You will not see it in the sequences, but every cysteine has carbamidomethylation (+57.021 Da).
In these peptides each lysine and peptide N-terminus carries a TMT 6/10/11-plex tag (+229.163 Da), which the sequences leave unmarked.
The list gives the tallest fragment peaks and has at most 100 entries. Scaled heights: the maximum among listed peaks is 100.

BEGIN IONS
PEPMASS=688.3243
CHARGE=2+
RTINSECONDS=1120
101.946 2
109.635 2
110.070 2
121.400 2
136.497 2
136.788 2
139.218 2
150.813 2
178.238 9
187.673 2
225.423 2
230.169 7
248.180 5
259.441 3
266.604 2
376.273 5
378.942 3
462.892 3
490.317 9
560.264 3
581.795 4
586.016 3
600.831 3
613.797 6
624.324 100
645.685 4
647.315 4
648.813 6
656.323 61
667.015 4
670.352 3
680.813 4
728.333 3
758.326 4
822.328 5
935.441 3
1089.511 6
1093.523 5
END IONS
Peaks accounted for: 376.27 y1 +K; 490.32 y2 +N; 935.44 y6-64; 822.33 b5-64; 656.32 parent-64^2+; 230.17 whole tag
Candidate: M(ox)SCM(ox)DNK
How sure: 0.90
Formula: C48[13C]8H96N12[15N]2O19S3 | Mass error: -0.5 ppm | Explained intensity: 31% | Bond coverage: 2 of 6 | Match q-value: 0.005 | Source protein: Calponin-homology (CH) domain-containing protein (FLNA, A0ABI7VSR4) | Organism: Felis catus | Precursor neutral mass: 1374.634 Da

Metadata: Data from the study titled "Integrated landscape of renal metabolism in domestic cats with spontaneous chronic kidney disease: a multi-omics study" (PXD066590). This one is from Felis catus. The sample: material: kidney cortex. Enzyme: trypsin. Data were collected on Orbitrap Fusion Lumos.